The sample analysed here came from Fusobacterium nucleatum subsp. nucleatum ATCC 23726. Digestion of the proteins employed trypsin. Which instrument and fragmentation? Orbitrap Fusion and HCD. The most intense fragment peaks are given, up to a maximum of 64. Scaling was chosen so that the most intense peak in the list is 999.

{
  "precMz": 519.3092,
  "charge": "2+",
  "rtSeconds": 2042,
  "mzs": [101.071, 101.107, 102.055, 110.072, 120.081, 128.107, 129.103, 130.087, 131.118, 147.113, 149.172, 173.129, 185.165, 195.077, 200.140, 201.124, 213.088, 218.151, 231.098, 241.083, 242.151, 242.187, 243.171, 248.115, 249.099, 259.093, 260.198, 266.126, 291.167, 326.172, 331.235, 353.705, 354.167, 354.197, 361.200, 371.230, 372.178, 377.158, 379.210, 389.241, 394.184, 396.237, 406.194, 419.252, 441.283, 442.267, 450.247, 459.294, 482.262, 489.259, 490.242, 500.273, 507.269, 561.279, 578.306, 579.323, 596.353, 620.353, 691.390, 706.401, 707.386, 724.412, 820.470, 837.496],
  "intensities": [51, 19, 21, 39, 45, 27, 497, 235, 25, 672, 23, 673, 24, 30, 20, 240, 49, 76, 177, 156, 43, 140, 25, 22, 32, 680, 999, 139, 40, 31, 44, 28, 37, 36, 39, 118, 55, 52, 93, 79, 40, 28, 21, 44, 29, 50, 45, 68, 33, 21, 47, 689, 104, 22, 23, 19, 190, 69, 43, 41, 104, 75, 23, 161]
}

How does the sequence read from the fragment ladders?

Precursor at m/z 519.3092 and 2+, hence neutral mass 1036.604 Da.

The y ladder begins at 19.018 (water plus a proton) and is read from the C-terminus:
y1 147.113: +128.095 = K
y2 218.151: +71.038 = A
y3 331.235: +113.084 = L/I
y4 459.294: +128.059 = Q
y5 596.353: +137.059 = H
y6 724.412: +128.059 = Q
y7 837.496: +113.084 = L/I
What is left from the last y ion to MH+: 200.12 = a gap that fits L/I + S, or T + V (order open)

b series (read from the N-terminus; start 1.007, a proton):
b2 201.124: +200.117 = a gap that fits L/I + S, or T + V (order open)
b4 442.267: +241.143 = a gap that fits L/I + Q (order open)
b5 579.323: +137.056 = H
b6 707.386: +128.063 = Q
b7 820.470: +113.084 = L/I
Beyond the last b ion, up to the whole peptide (MH+, less water): 199.13 = a gap that fits A + K (order open)

The steps fix [200.117]LQHQLAK, where a mass stands for residues that they leave open. Any L could be I.

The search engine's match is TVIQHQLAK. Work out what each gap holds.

200.117 Da is TV, whose residues add up to 200.116.
Calculated mass 1036.603 Da; observed 1036.604 Da.

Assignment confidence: 99%
Peak assignments:
101.071 Q immonium
101.107 K immonium
110.072 H immonium
129.103 y1-H2O
130.087 y1-NH3
147.113 y1
173.129 a2
200.140 y2-H2O
201.124 b2
218.151 y2
331.235 y3
354.197 b6²⁺
379.210 internal IQH
394.184 internal QHQ
419.252 y7²⁺
441.283 y4-H2O
442.267 b4
450.247 internal HQLA
459.294 y4
507.269 internal IQHQ
579.323 b5
596.353 y5
707.386 b6
724.412 y6
820.470 b7
837.496 y7